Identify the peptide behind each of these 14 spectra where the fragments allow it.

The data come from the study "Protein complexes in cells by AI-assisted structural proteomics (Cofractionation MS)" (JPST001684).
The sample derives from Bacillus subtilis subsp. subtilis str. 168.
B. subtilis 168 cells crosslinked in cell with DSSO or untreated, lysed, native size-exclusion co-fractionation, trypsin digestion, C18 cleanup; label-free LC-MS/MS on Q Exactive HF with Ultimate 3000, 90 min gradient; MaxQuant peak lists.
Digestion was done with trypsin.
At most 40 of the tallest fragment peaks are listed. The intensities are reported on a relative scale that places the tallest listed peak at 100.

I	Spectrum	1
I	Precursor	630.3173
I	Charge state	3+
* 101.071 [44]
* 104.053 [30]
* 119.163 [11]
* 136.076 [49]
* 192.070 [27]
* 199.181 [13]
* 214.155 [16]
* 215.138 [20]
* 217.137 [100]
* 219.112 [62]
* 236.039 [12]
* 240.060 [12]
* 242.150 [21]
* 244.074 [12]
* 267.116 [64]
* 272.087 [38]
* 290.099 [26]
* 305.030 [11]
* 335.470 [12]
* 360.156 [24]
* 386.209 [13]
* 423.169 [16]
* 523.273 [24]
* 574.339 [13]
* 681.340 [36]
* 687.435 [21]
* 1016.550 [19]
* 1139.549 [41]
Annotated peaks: y3 at 386.209, y4 at 523.273, y6 at 681.340, y10 at 1139.549, b3 at 423.169, a2 at 267.116, int. PDF at 360.156, imm. Q at 101.071, imm. M at 104.053, imm. Y at 136.076
Interpretation: YMQILTPDFVSAHPNR (high, 90%)
Explained intensity: 43%
Neutral mass: 1887.930 Da

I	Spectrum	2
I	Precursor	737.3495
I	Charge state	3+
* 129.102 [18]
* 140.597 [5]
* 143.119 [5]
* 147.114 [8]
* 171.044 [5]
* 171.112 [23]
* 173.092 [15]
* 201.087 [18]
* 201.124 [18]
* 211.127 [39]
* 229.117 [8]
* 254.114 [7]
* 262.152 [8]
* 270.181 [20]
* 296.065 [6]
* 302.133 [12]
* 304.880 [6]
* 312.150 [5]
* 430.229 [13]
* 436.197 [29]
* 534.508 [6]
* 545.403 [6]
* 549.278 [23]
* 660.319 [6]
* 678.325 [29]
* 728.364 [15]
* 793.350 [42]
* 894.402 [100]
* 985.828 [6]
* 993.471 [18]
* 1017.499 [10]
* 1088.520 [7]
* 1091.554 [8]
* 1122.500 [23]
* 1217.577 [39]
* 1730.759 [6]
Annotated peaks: y2 at 262.152, y3 at 436.197, y4 at 549.278, y5 at 678.325, y6 at 793.350, y7 at 894.402, y8 at 993.471, y9 at 1122.500, b7 at 728.364, b10 at 1017.499, b11 at 1088.520, b12 at 1217.577, y5-H2O at 660.319, int. IG-CO at 143.119, int. IG at 171.112, int. TA at 173.092, int. AE at 201.087, int. VT at 201.124, int. DI at 229.117, int. TAE at 302.133
Interpretation: TRDIGGQSTTAEVTDEIC[+71.0371]SR (high, 90%)
Neutral mass: 2209.027 Da

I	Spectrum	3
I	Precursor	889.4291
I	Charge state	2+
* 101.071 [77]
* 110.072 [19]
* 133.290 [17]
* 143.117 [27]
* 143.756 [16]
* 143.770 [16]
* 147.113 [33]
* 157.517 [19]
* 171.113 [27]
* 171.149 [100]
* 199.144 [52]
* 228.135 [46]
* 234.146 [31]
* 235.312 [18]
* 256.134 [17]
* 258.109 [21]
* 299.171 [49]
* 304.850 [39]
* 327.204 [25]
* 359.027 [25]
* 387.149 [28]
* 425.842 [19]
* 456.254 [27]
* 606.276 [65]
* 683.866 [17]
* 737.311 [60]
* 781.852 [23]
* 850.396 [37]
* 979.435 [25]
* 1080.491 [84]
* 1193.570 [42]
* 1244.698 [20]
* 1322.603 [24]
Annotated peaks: y1 at 147.113, y2 at 234.146, y6 at 606.276, y7 at 737.311, y8 at 850.396, y9 at 979.435, y10 at 1080.491, y11 at 1193.570, y12 at 1322.603, b2 at 199.144, b3 at 327.204, b4 at 456.254, y14-NH3^2 at 781.852, a2 at 171.149, int. VQ at 228.135, int. QE at 258.109, int. QEE at 387.149, imm. Q at 101.071
Interpretation: VVQEELTELMGGEESK (very high, 99%)
Explained intensity: 70%
Neutral mass: 1776.844 Da

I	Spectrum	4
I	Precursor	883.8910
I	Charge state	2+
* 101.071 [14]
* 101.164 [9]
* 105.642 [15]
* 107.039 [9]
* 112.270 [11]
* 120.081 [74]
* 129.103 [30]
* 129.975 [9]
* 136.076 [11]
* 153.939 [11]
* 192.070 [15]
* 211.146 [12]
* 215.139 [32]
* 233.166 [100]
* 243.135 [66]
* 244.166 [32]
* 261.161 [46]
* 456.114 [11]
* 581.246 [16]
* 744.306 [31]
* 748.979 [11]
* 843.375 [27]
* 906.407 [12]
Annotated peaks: y4 at 581.246, y5 at 744.306, y6 at 843.375, b2 at 261.161, y1-H2O at 129.103, b8-H2O at 906.407, a2 at 233.166, imm. F at 120.081, imm. Y at 136.076
Interpretation: FLADAENYVYEC[+71.0371]MK (high, 90%)
Neutral mass: 1765.767 Da

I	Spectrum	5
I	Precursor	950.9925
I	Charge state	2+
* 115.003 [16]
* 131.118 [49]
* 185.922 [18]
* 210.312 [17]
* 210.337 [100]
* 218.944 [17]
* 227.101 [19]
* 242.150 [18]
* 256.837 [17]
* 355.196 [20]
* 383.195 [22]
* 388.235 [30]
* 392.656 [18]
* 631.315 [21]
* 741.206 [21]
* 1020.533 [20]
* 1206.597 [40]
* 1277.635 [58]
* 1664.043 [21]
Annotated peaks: y4 at 388.235, y7 at 631.315, y10 at 1020.533, y12 at 1206.597, y13 at 1277.635, b2 at 242.150
Interpretation: LQPEGVAGELYIAGDGVGR (high, 90%)
Explained intensity: 34%
Neutral mass: 1899.970 Da

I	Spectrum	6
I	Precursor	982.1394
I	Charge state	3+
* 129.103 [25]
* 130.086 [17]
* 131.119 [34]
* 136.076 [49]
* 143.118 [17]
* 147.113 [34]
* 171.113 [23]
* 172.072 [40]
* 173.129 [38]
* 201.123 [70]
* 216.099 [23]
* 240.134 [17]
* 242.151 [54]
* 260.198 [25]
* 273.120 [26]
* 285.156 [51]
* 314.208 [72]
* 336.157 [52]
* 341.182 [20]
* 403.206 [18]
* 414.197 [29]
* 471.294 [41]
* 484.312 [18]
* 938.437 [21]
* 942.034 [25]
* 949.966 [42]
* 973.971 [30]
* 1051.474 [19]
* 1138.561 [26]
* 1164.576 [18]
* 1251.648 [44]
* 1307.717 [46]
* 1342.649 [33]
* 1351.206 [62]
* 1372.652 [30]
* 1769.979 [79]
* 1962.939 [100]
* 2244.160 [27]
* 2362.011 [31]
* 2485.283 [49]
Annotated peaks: y1 at 147.113, y20 at 2362.011, y24^2 at 1372.652, b2 at 201.123, b3 at 314.208, b5 at 484.312, y1-H2O at 129.103, y1-NH3 at 130.086, a2 at 173.129, int. LNAD at 414.197, imm. Y at 136.076
Interpretation: SILVAVYELNADEVC[+71.0371]VIGHHDC[+71.0371]GMSK (very low, 30%); else SLLVAVYELNADEVC[+71.0371]VIGHHDC[+71.0371]GMSK (very low, 30%); else another sequence or form (low, 40%)
Leucine and isoleucine cannot be told apart here.
Neutral mass: 2943.396 Da

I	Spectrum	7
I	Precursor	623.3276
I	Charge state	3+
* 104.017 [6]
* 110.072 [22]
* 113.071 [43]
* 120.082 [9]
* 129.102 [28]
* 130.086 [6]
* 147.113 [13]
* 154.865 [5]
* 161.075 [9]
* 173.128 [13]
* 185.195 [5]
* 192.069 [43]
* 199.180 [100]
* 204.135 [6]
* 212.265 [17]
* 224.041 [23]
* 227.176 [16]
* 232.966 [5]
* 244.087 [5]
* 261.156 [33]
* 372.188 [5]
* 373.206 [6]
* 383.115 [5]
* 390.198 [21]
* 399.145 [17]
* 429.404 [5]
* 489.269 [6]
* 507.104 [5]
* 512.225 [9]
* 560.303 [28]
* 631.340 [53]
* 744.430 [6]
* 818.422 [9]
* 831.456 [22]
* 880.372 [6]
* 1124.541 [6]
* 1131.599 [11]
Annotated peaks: y1 at 147.113, y2 at 204.135, y3 at 261.156, y4 at 390.198, y5 at 489.269, y6 at 560.303, y7 at 631.340, y8 at 744.430, y9 at 831.456, b2 at 227.176, b11 at 1124.541, y1-H2O at 129.102, y1-NH3 at 130.086, y4-H2O at 372.188, a2 at 199.180, int. SC[+71.0371]H at 399.145, int. ISC[+71.0371]H at 512.225, imm. H at 110.072
Interpretation: LISC[+71.0371]HLGNGASIAAVEGGK (high, 90%)
Neutral mass: 1866.961 Da

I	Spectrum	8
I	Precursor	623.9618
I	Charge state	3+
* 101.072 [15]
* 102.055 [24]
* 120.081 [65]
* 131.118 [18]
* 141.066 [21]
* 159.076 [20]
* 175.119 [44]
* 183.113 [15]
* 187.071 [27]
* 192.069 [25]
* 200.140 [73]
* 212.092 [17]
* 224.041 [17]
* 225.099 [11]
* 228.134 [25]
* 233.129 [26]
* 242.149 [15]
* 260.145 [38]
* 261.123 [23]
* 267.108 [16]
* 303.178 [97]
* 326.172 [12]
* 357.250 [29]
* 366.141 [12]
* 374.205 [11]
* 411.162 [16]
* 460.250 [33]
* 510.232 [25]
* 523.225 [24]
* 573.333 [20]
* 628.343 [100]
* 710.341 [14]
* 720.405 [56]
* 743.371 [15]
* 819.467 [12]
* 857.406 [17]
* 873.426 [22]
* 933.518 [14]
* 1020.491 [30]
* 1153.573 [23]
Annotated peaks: y1 at 175.119, y2 at 303.178, y5 at 628.343, y6 at 743.371, y7 at 857.406, b2 at 267.108, b5 at 523.225, a1 at 102.055, int. DPI at 326.172, imm. Q at 101.072, imm. F at 120.081
Interpretation: EHANAFTELNDPIDQR (high, 90%)
Explained intensity: 38%
Neutral mass: 1868.864 Da

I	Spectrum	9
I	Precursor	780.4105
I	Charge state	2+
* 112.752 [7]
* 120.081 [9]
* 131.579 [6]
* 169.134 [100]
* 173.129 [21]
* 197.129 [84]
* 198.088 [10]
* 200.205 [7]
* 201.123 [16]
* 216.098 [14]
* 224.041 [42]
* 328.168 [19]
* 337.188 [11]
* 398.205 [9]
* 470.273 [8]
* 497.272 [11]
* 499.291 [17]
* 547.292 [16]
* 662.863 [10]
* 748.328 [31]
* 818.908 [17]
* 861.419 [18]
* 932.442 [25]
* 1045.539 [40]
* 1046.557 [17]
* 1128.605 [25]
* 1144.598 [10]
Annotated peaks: y6 at 748.328, y7 at 861.419, y8 at 932.442, y9 at 1045.539, y10 at 1144.598, b2 at 201.123, b4-H2O at 398.205, b5-H2O at 497.272, a2 at 173.129
Interpretation: SLNTVLALPMSEER (high, 90%)
Explained intensity: 30%
Neutral mass: 1558.806 Da

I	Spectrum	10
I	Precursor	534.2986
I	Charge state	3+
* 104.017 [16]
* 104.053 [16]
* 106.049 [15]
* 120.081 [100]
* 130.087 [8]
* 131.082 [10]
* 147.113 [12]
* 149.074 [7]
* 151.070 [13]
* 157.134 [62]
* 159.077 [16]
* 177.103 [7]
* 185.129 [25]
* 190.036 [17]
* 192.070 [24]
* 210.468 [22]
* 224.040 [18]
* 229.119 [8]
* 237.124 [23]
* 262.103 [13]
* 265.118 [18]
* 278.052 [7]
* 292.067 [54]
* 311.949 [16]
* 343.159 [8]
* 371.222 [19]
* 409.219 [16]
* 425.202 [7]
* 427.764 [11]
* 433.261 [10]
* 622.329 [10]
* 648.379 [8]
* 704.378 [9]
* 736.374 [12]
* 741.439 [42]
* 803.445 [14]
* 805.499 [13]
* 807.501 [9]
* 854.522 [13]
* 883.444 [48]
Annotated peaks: y1 at 147.113, y7 at 741.439, y7^2 at 371.222, y8 at 854.522, y8^2 at 427.764, y12^2 at 648.379, b2 at 159.077, y1-NH3 at 130.087, a2 at 131.082, int. NDI at 343.159, imm. F at 120.081
Interpretation: TGFNDIVLPNRGGLK (high, 90%)
Explained intensity: 32%
Neutral mass: 1599.874 Da

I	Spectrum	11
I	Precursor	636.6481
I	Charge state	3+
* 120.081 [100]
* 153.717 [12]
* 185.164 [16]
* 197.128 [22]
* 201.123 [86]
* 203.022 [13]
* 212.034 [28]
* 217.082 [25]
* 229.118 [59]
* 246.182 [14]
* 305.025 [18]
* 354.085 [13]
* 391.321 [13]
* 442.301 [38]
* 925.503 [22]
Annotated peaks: y2 at 246.182, y4 at 442.301, y9 at 925.503, b2 at 229.118, a2 at 201.123, int. VP at 197.128, int. SE at 217.082, imm. F at 120.081
Interpretation: DLLSEYDFPGDDVPVVK (high, 90%)
Explained intensity: 77%
Neutral mass: 1906.922 Da

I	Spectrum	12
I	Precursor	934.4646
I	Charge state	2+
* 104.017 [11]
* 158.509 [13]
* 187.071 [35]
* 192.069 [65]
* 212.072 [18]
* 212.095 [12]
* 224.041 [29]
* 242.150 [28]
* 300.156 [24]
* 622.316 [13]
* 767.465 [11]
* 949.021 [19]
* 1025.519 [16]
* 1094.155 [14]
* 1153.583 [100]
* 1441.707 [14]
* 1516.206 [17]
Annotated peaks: y8 at 1025.519, y10 at 1153.583, b2 at 187.071, b3 at 300.156, int. IGA at 242.150
Interpretation: GELQC[+71.0371]IGATTLDEYRK (high, 90%)
Neutral mass: 1866.915 Da

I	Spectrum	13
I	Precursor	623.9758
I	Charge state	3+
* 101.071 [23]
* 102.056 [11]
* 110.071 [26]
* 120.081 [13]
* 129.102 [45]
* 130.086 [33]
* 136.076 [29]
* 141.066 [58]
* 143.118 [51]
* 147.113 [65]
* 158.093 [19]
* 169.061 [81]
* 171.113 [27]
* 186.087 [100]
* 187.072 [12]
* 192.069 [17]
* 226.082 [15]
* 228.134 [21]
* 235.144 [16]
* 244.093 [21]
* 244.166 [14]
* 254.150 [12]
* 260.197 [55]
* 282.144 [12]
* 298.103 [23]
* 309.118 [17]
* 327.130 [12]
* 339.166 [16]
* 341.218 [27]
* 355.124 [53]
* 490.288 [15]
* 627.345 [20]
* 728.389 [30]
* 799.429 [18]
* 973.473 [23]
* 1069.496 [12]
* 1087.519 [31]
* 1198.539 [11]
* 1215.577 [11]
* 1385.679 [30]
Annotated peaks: y1 at 147.113, y2 at 260.197, y4 at 490.288, y5 at 627.345, y6 at 728.389, y7 at 799.429, y8 at 973.473, y9 at 1087.519, y10 at 1215.577, y12 at 1385.679, b2 at 186.087, y1-H2O at 129.102, y1-NH3 at 130.086, y9-H2O at 1069.496, y10-NH3 at 1198.539, b2-NH3 at 169.061, b3-NH3 at 298.103, b4-NH3 at 355.124, a2 at 158.093, int. GL-CO at 143.118, int. GL at 171.113, int. EG at 187.072, int. NE-H2O at 226.082, int. GLG at 228.134, int. NE at 244.093, int. GLGL at 341.218, imm. Q at 101.071, imm. E at 102.056, imm. H at 110.071
Interpretation: ANEGLGLQNC[+71.0371]ATHTEIK (high, 90%)
Neutral mass: 1868.906 Da

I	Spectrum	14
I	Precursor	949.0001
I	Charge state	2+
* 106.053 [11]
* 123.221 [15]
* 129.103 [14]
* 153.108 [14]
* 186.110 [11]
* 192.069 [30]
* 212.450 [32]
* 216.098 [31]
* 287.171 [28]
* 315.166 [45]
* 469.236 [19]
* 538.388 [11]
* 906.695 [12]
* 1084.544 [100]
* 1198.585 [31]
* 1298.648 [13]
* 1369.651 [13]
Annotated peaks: y10 at 1084.544, y11 at 1198.585, b3 at 216.098, b4 at 315.166, a4 at 287.171
Interpretation: SAGVITAVNPHLGYEAAAR (low, 60%); else another sequence or form (low, 40%)
Neutral mass: 1895.986 Da